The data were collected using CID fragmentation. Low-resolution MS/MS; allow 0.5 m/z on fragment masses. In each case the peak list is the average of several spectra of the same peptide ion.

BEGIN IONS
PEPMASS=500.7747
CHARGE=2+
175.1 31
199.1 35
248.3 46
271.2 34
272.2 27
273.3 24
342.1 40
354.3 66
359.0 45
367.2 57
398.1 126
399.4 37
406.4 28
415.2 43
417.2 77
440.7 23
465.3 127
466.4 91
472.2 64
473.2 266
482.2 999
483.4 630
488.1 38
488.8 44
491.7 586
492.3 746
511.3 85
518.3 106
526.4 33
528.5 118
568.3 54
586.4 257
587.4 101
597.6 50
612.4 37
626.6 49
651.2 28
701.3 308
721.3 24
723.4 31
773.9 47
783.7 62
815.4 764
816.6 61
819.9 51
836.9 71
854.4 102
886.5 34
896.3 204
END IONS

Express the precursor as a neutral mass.
Using (m/z − 1.00728) × 2, the mass is 999.535 Da.

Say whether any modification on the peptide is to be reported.
No, none.

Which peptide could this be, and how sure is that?
NANDLGGLVK
Confidence in the match: firm
Runners-up: n/a

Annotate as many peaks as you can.
y5 = 473.2, y6 = 586.4, y7 = 701.3, y8 = 815.4, y9 = 886.5, b4 = 415.2, b9 = 854.4, b4-NH3 = 398.1, b5-NH3 = 511.3, precursor-H2O++ = 491.7, y6 M+1 = 587.4, y8 M+1 = 816.6

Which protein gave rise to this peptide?
NASP-related protein sim3 (sim3, Q9USQ4), residues 363 to 372.

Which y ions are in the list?
y5, y6, y7, y8 and y9.

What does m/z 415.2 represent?
Assignment for m/z 415.2: b4, i.e. the first 4 residues (NAND), charge 1+.